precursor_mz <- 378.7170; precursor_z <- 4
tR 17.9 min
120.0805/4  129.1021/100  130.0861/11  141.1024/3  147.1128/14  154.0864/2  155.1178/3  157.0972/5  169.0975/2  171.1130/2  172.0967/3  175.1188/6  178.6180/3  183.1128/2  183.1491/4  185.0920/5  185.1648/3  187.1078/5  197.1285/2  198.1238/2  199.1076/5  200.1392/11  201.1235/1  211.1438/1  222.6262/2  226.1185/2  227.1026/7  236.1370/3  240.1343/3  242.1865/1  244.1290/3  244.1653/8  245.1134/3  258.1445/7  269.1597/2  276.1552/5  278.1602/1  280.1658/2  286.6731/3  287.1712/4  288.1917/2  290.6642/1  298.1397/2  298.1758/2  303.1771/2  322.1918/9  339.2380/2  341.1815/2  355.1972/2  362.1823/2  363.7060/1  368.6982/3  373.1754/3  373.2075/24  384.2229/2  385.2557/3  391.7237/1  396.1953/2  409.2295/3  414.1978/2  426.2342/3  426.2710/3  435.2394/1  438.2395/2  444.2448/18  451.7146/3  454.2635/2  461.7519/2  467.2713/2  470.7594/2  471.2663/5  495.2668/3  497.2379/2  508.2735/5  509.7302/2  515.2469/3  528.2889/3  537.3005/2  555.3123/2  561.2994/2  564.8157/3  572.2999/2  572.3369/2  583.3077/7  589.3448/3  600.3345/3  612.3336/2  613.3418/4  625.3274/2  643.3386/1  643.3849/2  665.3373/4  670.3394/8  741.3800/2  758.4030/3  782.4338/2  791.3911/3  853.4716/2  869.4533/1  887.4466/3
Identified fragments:
147.1128: y1+
276.1552: y2+
373.2075: y3+
187.1078: y3++
444.2448: y4+
222.6262: y4++
572.3369: y5+
286.6731: y5++
322.1918: y6++
758.4030: y7+
887.4466: y8+
508.2735: y9++
564.8157: y10++
613.3418: y11++
409.2295: y11+++
438.2395: y12+++
200.1392: b2+
287.1712: b3+
384.2229: b4+
435.2394: b8++
470.7594: b9++
129.1021: y1-H2O+
130.0861: y1-NH3+
258.1445: y2-H2O+
355.1972: y3-H2O+
426.2342: y4-H2O+
555.3123: y5-NH3+
278.1602: y5-NH3++
741.3800: y7-NH3+
183.1128: b2-NH3+
269.1597: b3-H2O+
461.7519: b9-H2O++
280.1658: internal SPL-H2O
298.1397: internal APE
298.1758: internal SPL
339.2380: internal PLK
426.2710: internal KSPL
583.3077: internal PLKED
Match: AKSPLKEDAKAPEK
Conf.: very strong, 99%
Alternative assignments: none
Modified residues: none
Formula: C66H114N18O22
Explained intensity: 62%
Bonds covered: 12 of 13
Protein match: Neurofilament heavy polypeptide (NEFH, P12036)
Position in protein: 799-812
Protein's organism: Homo sapiens
Residues whose order the peaks leave open: A1-K2

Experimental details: Source organism: Homo sapiens. The protease here was trypsin. Dissociation method: HCD.